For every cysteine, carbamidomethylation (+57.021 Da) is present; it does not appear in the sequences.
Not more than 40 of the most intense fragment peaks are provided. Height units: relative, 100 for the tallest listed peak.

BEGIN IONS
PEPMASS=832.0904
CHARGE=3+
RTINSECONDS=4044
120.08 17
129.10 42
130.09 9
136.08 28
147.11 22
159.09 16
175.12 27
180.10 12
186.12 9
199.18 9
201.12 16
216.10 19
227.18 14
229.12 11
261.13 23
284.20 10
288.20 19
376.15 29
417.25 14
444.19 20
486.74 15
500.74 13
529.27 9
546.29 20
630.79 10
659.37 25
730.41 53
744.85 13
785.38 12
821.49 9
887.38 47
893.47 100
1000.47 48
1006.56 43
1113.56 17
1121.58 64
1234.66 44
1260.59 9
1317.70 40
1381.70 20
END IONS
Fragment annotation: y1 +R = 175.12 | y2 +L = 288.20 | y3 +E = 417.25 | y4 +E = 546.29 | y5 +I = 659.37 | y6 +A = 730.41 | y7 +Y = 893.47 | y8 +I = 1006.56 | y9 +D = 1121.58 | y10 +L = 1234.66 | y11 +M[+15.9949] = 1381.70 | b2 +SQ = 216.10 | b6 = 529.27 | b10 = 887.38 | b10^2+ = 444.19 | b11 +L = 1000.47 | b11^2+ = 500.74 | b12 +I = 1113.56 | b13 +M[+15.9949] = 1260.59 | b13^2+ = 630.79 | b15^2+ +LD = 744.85 | y11-CH4SO = 1317.70 | int GK = 186.12 | int LI-CO = 199.18 | int DL-CO = 201.12 | int LI = 227.18 | int DL = 229.12 | int IM[+15.9949] = 261.13 | int M[+15.9949]LD = 376.15 | immonium Y = 136.08
Ranked matches: {"SQGKGAGGEDLIM[+15.9949]LDIYAIEELR": 0.99}
Chemical formula: C107H176N28O38S | Precursor error: +2.9 ppm | Protein match: Alanine--tRNA ligase, cytoplasmic (AARS1, P49588) | Protein's organism: Homo sapiens

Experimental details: Taxon: Homo sapiens. Sample conditions: clinical group: histologically normal; time: fetal; material: testis; extract: basic reversed-phase peptide fractionation; method: basic reversed-phase fractionation, LTQ Orbitrap Elite; fraction: 06. For digestion, trypsin was used. Peptide fragmentation: HCD.